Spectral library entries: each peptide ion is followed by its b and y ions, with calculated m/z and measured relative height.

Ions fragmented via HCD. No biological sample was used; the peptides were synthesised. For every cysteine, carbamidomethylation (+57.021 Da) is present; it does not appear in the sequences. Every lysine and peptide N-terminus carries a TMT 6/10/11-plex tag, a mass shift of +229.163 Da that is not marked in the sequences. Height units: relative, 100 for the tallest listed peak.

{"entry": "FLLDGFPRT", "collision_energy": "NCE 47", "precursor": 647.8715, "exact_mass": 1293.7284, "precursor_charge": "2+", "peak_list": {"377.239": [100.0, "b1"], "577.309": [96.9, "y5"], "490.323": [85.5, "b2"], "718.434": [77.3, "b4"], "775.455": [59.8, "b5"], "603.407": [30.9, "b3"], "373.219": [19.6, "y3"], "922.524": [7.2, "b6"], "692.336": [6.2, "y6"], "918.504": [5.2, "y8"], "120.066": [3.1, "y1"], "276.167": [3.1, "y2"], "520.288": [3.1, "y4"], "805.420": [3.1, "y7"]}}

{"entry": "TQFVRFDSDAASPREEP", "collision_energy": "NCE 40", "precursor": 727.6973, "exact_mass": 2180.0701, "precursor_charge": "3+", "peak_list": {"663.338": [100.0, "b9++"], "856.416": [94.0, "y8"], "606.345": [75.0, "b3"], "459.276": [71.0, "b2"], "562.309": [69.0, "b7++"], "116.071": [52.0, "y1"], "627.310": [39.0, "y5"], "734.375": [38.0, "b11++"], "705.413": [37.0, "b4"], "1058.475": [32.0, "y10"], "698.857": [29.0, "b10++"], "777.891": [25.0, "b12++"], "331.218": [24.0, "b1"], "785.379": [24.0, "y7"], "714.342": [23.0, "y6"], "431.261": [18.0, "b5++"], "1173.502": [14.0, "y11"], "826.418": [13.0, "b13++"], "530.257": [10.0, "y4"], "971.443": [10.0, "y9"]}}

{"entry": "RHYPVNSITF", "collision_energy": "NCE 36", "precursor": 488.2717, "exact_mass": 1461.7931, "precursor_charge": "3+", "peak_list": {"498.782": [100.0, "b6++"], "542.298": [60.0, "b7++"], "166.086": [48.0, "y1"], "267.134": [25.0, "y2"], "441.761": [24.0, "b5++"], "343.700": [14.0, "b3++"], "392.227": [13.0, "b4++"], "686.394": [7.0, "b3"], "386.271": [6.0, "b1"], "996.558": [6.0, "b6"], "1083.590": [6.0, "b7"], "598.841": [5.0, "b8++"], "523.330": [4.0, "b2"], "882.515": [4.0, "b5"], "262.169": [1.0, "b2++"]}}

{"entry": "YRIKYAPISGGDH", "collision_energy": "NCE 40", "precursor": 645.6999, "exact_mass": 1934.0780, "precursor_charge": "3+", "peak_list": {"156.077": [100.0, "y1"], "627.392": [11.0, "b6++"], "271.104": [8.0, "y2"], "472.179": [7.0, "y5"], "591.874": [7.0, "b5++"], "675.919": [7.0, "b7++"], "890.512": [7.0, "b12++"], "385.147": [5.0, "y4"], "804.487": [5.0, "b10++"], "549.335": [4.0, "b2"], "328.125": [3.0, "y3"], "393.234": [3.0, "b1"], "510.342": [3.0, "b4++"], "662.419": [3.0, "b3"], "732.461": [3.0, "b8++"], "682.315": [2.0, "y7"], "775.977": [2.0, "b9++"], "832.998": [1.0, "b11++"], "1253.777": [1.0, "b6"]}}

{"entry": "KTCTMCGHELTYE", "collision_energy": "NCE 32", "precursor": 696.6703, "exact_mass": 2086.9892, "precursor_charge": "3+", "peak_list": {"649.327": [100.0, "b7++"], "717.856": [55.3, "b8++"], "782.378": [47.4, "b9++"], "311.124": [31.6, "y2"], "620.816": [29.0, "b6++"], "540.801": [13.2, "b5++"], "838.920": [10.5, "b10++"], "148.060": [7.9, "y1"], "475.281": [7.9, "b4++"], "294.218": [5.3, "b1++"], "412.171": [5.3, "y3"], "1297.647": [5.3, "b7"], "424.757": [2.6, "b3++"]}}